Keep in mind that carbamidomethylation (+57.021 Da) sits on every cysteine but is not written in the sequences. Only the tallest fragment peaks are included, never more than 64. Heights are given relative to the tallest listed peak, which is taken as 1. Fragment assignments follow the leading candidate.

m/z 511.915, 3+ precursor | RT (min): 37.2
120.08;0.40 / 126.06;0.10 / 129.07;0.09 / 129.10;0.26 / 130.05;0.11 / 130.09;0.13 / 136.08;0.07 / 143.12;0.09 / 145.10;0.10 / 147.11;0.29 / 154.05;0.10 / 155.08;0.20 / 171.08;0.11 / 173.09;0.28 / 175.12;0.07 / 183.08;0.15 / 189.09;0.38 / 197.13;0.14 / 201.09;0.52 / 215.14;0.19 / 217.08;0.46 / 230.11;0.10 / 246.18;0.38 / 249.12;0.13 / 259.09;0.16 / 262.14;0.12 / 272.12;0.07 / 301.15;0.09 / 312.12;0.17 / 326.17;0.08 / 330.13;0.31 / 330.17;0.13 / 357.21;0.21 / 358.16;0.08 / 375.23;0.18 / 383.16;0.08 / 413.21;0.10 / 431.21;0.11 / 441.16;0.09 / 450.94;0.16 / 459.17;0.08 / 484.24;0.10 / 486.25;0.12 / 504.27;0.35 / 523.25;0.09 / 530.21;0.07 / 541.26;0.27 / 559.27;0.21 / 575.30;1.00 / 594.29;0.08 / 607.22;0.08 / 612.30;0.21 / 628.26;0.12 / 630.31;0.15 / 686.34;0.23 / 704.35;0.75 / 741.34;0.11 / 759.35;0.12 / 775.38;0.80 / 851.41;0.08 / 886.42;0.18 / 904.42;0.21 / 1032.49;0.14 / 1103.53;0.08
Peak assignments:
575.30	y5
775.38	y7
704.35	y6
201.09	internal-AE
217.08	b2
189.09	a2
246.18	y2
504.27	y4
330.13	internal-EAE
147.11	y1
173.09	internal-TA
541.26	b6-H2O
129.10	y1-H2O
686.34	y6-H2O
612.30	b7-H2O
357.21	y3-H2O
904.42	y8
559.27	b6
155.08	internal-TA-H2O
215.14	internal-LT
886.42	y8-H2O
375.23	y3
312.12	internal-EAE-H2O
259.09	internal-EE
183.08	internal-AE-H2O
630.31	b7
197.13	internal-LT-H2O
1032.49	y10
130.09	y1-NH3
330.17	b3
486.25	y4-H2O
759.35	b8
741.34	b8-H2O
431.21	b4
484.24	b5-H2O
413.21	b4-H2O
145.10	internal-TA-CO
230.11	internal-TAG
129.07	internal-AG
301.15	internal-TAGA
1103.53	y11
358.16	internal-EEV
272.12	internal-AEA
Possible sequences:
* SELTAGAEAEAEEVK	99%
Modified residues: none; Share of listed intensity explained: 82%; Backbone bonds with an ion: 13 of 14; Species: Homo sapiens

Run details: The sample comes from Homo sapiens. Fragmented using HCD.